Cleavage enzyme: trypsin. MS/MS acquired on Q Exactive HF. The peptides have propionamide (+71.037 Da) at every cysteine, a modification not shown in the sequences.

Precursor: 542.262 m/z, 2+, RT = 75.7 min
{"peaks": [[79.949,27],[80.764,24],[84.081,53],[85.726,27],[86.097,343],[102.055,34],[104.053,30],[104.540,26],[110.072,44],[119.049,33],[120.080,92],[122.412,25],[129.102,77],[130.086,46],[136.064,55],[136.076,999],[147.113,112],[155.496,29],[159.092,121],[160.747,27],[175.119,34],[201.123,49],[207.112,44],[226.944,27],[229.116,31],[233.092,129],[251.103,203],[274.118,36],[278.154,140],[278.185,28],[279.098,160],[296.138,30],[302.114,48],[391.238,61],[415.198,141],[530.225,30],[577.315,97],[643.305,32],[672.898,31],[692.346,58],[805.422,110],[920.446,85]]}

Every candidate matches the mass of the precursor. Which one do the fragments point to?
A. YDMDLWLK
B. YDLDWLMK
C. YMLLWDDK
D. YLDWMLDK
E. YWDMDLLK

B, which is YDLDWLMK. Matching b and y ions: 4 for A, 8 for B, 2 for C, 3 for D and 2 for E.

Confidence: 99%
Peak identities: 136.076 [immonium Y], 86.097 [immonium L/I], 251.103 [a2], 279.098 [b2], 415.198 [internal-LDW], 278.154 [y2], 159.092 [immonium W], 147.113 [y1], 805.422 [y6], 577.315 [y4], 920.446 [y7], 129.102 [y1-H2O], 391.238 [y3], 692.346 [y5], 84.081 [immonium K-NH3], 201.123 [internal-DL-CO], 302.114 [internal-DW], 130.086 [y1-NH3], 274.118 [internal-DW-CO], 229.116 [internal-DL], 104.053 [immonium M], 530.225 [internal-DLDW]